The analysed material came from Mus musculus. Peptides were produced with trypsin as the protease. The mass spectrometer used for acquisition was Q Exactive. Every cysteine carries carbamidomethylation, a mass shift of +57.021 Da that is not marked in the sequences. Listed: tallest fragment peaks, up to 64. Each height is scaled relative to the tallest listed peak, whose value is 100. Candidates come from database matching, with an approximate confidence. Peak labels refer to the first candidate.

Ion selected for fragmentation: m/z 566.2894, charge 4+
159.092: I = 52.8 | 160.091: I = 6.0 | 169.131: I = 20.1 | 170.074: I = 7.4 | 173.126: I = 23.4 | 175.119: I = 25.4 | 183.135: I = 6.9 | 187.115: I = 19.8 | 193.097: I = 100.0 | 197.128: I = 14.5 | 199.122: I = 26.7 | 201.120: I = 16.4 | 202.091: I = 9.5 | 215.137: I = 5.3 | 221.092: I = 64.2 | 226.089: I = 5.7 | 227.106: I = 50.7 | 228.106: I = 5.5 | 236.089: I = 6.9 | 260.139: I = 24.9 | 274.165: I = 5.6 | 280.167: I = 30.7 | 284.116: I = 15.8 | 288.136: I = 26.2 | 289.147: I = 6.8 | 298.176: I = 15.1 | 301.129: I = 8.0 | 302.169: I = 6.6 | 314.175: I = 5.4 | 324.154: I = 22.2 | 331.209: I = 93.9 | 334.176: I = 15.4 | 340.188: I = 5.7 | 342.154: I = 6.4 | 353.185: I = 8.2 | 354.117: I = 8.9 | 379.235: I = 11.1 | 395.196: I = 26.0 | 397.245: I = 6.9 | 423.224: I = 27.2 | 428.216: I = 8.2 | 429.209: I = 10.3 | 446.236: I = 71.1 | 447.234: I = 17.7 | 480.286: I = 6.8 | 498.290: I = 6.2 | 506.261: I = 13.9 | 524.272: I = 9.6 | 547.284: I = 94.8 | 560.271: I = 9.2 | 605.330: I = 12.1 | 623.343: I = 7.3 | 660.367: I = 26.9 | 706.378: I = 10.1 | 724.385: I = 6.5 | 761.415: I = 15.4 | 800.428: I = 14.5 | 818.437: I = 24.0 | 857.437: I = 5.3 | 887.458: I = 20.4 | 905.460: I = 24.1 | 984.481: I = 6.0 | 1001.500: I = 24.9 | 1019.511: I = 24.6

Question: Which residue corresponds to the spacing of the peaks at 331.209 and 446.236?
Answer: Difference 115.027, in line with asparagine (N) with deamidation (residue mass 115.027).

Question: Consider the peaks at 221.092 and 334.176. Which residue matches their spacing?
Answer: The spacing comes out at 113.084. That corresponds to leucine or isoleucine (L/I), residue mass 113.084.

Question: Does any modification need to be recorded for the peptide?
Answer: Yes; deamidation on N18.

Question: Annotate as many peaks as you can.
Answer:
y1 +R	175.12
y3 +GV	331.21
y4 +N[Deamidated]	446.24
y5 +T	547.28
y6 +L	660.37
y7 +T	761.42
y8 +G	818.44
y9 +S	905.46
y10 +N	1019.51
b2 +GY	221.09
b3 +L	334.18
b5 +PE	560.27
b8 +PVT	857.44
y4-17	429.21
y8-18	800.43
y9-18	887.46
y10-18	1001.50
a2	193.10
int. PV	197.13
int. TL	215.14
int. TW-28	260.14
int. PVT-18	280.17
int. TW	288.14
int. PVT	298.18
int. WN	301.13
int. TVT	302.17
int. PEP	324.15
int. LPE	340.19
int. PVTV	397.25
int. PEPV	423.22
int. PVTVT	498.29
int. PEPVT	524.27
int. PEPVTV	623.34
immonium W	159.09

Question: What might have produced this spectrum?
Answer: GYLPEPVTVTWNSGTLTN[Deamidated]GVR
Probability: 99%

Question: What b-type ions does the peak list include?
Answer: b2, b3, b5 and b8.

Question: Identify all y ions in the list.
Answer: y1, y3, y4, y5, y6, y7, y8, y9 and y10.